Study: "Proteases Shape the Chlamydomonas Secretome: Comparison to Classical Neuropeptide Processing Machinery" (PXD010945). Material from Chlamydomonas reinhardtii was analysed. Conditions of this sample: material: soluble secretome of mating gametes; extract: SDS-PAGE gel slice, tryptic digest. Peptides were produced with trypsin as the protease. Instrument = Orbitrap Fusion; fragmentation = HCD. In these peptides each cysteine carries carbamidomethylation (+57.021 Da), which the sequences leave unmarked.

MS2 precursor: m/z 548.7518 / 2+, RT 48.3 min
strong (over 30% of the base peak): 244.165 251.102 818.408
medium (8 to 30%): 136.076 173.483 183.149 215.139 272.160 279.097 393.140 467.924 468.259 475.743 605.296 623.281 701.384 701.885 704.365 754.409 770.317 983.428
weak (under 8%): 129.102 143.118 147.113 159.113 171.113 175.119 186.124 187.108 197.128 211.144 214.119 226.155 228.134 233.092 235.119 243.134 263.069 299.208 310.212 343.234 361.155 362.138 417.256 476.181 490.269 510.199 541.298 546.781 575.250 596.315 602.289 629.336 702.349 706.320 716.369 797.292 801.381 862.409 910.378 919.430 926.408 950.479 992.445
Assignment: DYNVDM[+15.9949]VPK, confident, 99%
Mods: oxidation on M6 | Monoisotopic mass: 1095.4907 Da | Explained intensity: 56% | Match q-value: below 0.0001 | Precursor neutral mass: 1095.489 Da
Identified fragments: 251.102 (a2+), 244.165 (y2+), 818.408 (y7+), 605.296 (y5+), 704.365 (y6+), 279.097 (b2+), 393.140 (b3+), 754.409 (y7-CH4SO+), 136.076 (imm Y), 362.138 (internal VDM[+15.9949]), 129.102 (y1-H2O+), 476.181 (internal NVDM[+15.9949]), 490.269 (y4+), 801.381 (y7-NH3+), 186.124 (internal NV-CO), 214.119 (internal NV), 541.298 (y5-CH4SO+), 226.155 (y2-H2O+), 263.069 (internal DM[+15.9949]), 343.234 (y3+), 147.113 (y1+), 197.128 (internal VP)
Apparently also in the isolation window: LEPLVAAPHSPDNRK (3+, m/z 548.63): 243.134 (b2+), 417.256 (y3+), 629.336 (y5+), 716.369 (y6+), 950.479 (y8+)